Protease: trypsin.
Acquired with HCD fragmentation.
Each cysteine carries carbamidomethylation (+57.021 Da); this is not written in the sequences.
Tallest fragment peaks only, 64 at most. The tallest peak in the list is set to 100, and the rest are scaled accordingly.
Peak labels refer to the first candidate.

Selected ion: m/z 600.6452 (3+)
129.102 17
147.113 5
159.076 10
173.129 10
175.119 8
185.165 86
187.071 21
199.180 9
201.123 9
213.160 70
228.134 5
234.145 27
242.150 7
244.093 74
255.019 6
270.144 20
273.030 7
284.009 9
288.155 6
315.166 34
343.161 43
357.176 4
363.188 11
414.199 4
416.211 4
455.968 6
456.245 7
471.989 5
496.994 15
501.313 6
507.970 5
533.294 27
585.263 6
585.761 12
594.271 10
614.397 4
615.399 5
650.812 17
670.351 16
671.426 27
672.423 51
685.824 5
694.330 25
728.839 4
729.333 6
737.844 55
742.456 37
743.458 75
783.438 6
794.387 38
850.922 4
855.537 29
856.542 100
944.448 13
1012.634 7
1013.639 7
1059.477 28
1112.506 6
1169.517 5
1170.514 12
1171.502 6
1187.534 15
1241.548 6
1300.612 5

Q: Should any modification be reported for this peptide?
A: Yes - deamidation on Q7.

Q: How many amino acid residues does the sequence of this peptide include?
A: Number of residues: 16.

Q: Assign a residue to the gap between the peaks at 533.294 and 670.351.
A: A residue mass of 137.059, that of histidine (H), matches the observed gap of 137.057.

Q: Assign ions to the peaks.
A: 185.165 a2 | 213.160 b2 | 737.844 y13^2+ | 794.387 y14^2+ | 533.294 y5 | 234.145 y2 | 694.330 y12^2+ | 270.144 internal ISS-H2O | 129.102 y1-H2O | 650.812 y11^2+ | 670.351 y6 | 1187.534 y10 | 1170.514 y10-NH3 | 585.761 y10-NH3^2+ | 363.188 y3 | 594.271 y10^2+ | 783.438 y7 | 585.263 y10-H2O^2+ | 288.155 internal ISS | 729.333 y13-NH3^2+ | 147.113 y1 | 1169.517 y10-H2O | 1300.612 y11 | 728.839 y13-H2O^2+ | 850.922 y15^2+

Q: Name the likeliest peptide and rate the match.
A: VLISSLQ[Deamidated]DCLHGIESK
Match probability: 99%

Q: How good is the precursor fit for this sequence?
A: Theoretical m/z = 600.6451, thus error = +0.1 ppm.